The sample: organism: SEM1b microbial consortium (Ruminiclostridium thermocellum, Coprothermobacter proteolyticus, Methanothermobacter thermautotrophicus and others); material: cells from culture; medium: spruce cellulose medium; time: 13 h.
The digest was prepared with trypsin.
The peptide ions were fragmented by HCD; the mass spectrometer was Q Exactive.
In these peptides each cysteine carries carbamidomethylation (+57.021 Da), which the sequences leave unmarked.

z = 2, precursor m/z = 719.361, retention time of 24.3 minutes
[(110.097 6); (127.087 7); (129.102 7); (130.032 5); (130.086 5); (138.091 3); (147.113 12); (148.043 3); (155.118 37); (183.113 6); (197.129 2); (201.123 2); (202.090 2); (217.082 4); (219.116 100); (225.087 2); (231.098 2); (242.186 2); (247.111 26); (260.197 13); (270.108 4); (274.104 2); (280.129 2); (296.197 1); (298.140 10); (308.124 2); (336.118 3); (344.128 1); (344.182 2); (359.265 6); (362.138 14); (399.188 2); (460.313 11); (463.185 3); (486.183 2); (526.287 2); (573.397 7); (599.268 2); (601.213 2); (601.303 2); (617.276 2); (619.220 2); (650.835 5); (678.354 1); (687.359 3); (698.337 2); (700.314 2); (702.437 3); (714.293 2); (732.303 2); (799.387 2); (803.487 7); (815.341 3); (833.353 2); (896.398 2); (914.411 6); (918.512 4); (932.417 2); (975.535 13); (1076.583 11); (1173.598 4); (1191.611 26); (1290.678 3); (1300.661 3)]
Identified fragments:
147.113: y1
260.197: y2
359.265: y3
460.313: y4
573.397: y5
702.437: y6
803.487: y7
918.512: y8
975.535: y9
1076.583: y10
1191.611: y11
1290.678: y12
247.111: b2
362.138: b3
463.185: b4
129.102: y1-H2O
130.086: y1-NH3
242.186: y2-H2O
1173.598: y11-H2O
183.113: b2-CH4SO
298.140: b3-CH4SO
344.128: b3-H2O
399.188: b4-CH4SO
914.411: b9-CH4SO
219.116: a2
687.359: precursor-CH4SO++
201.123: int TV
217.082: int DT
231.098: int TE
274.104: int DTG
344.182: int TEL
Plausible peptides: {"M[+15.9949]VDTGDTELTVLK": "99%"}
Molecular formula: C60H104N14O24S | Intensity explained: 72% | Protein match: Prepilin-type N-terminal cleavage/methylation domain-containing protein (Cthe_1104, A3DEF7) | Species: Acetivibrio thermocellus | Cleavage: one end was not made by the enzyme | Residues the ladder does not order: none